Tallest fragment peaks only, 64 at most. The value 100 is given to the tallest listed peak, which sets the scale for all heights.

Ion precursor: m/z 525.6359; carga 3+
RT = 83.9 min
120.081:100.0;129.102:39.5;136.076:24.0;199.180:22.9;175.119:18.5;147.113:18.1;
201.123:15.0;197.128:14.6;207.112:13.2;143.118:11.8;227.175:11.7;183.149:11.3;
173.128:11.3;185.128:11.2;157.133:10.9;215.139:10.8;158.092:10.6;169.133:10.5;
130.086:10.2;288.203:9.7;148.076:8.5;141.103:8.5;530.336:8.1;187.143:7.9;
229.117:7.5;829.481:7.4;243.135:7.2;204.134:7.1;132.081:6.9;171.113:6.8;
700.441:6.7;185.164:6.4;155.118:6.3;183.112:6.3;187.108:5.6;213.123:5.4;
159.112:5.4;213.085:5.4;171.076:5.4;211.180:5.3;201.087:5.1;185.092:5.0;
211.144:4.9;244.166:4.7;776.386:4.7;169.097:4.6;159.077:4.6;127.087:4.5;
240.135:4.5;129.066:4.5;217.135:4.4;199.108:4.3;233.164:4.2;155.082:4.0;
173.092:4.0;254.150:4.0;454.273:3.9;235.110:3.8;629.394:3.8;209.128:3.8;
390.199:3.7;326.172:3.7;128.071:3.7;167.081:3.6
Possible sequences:
- KGGKEFVEAVLELR	99%
Modifications: none | Formula: C71H119N19O21 | Mass error: +2.0 ppm | Share of listed intensity explained: 28% | Cleavages seen: 7 of 13 | Protein match: Core histone macro-H2A.1 (MACROH2A1, O75367) | Protein positions: 233-246 | Neutral mass: 1573.886 Da
Marked peaks:
- y1, 175.119
- y2, 288.203
- y3++, 209.128
- y4, 530.336
- y5, 629.394
- y6, 700.441
- y7, 829.481
- y1-NH3, 158.092
- b2-NH3, 169.097
- F immonium, 120.081

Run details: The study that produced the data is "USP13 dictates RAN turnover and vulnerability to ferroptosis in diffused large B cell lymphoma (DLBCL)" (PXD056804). Sampled organism(s): Homo sapiens. HEK293T lysates or USP13 co-IP beads were reduced (DTT), alkylated (IAM), trypsin digested and desalted. Label-free nanoLC (Easy-nLC1200, C18, 66 min gradient) on a Q Exactive with HCD, MaxQuant search. Sample conditions: strain: HEK293T; material: cells; genotype: USP13 overexpression; medium: DMEM with 10% fetal bovine serum; time: 48 h after transfection. The protein sample was treated with trypsin for digestion. Spectra from Q Exactive, fragmentation method HCD.